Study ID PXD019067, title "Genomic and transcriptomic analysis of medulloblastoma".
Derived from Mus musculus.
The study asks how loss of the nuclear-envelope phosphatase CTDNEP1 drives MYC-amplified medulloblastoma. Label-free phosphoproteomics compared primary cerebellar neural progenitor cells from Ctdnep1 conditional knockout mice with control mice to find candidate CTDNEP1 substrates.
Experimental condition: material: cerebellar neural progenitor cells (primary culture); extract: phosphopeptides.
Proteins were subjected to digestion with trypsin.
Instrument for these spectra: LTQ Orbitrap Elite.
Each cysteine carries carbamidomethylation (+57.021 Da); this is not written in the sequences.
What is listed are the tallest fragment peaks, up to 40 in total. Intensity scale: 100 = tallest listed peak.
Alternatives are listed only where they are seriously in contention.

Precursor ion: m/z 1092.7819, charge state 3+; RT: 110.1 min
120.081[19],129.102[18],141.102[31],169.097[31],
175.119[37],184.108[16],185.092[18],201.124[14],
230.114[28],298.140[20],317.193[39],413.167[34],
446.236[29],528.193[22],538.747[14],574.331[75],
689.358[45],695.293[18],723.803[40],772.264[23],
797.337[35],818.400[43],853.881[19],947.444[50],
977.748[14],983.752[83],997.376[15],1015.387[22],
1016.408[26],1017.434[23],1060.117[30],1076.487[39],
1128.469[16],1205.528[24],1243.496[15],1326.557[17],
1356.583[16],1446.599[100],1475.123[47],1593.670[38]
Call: GATPAEDDEDKDIDLFGS[+79.9663]DEEEEDKEAAR
Probability correct: 99%
Next best: none
Formula: C130H199N34O63P; Share of listed intensity explained: 76%; Backbone bonds with an ion: 10 of 28; Observed mass: 3275.324 Da
Peaks accounted for:
120.081[19] = F immonium,129.102[18] = unassigned,141.102[31] = int(PA-CO),169.097[31] = int(PA),
175.119[37] = y1,184.108[16] = unassigned,185.092[18] = unassigned,201.124[14] = unassigned,
230.114[28] = b3,298.140[20] = int(PAE),317.193[39] = y3,413.167[34] = int(PAED),
446.236[29] = y4,528.193[22] = int(PAEDD),538.747[14] = y9(2+),574.331[75] = y5,
689.358[45] = y6,695.293[18] = y12-H3PO4(2+),723.803[40] = y13-H3PO4(2+),772.264[23] = unassigned,
797.337[35] = y14-H3PO4(2+),818.400[43] = y7,853.881[19] = y15-H3PO4(2+),947.444[50] = y8,
977.748[14] = unassigned,983.752[83] = unassigned,997.376[15] = unassigned,1015.387[22] = unassigned,
1016.408[26] = y26(3+),1017.434[23] = unassigned,1060.117[30] = precursor-H3PO4(3+),1076.487[39] = y9,
1128.469[16] = unassigned,1205.528[24] = y10,1243.496[15] = unassigned,1326.557[17] = y23-H3PO4(2+),
1356.583[16] = unassigned,1446.599[100] = y13-H3PO4,1475.123[47] = y26-H3PO4(2+),1593.670[38] = y14-H3PO4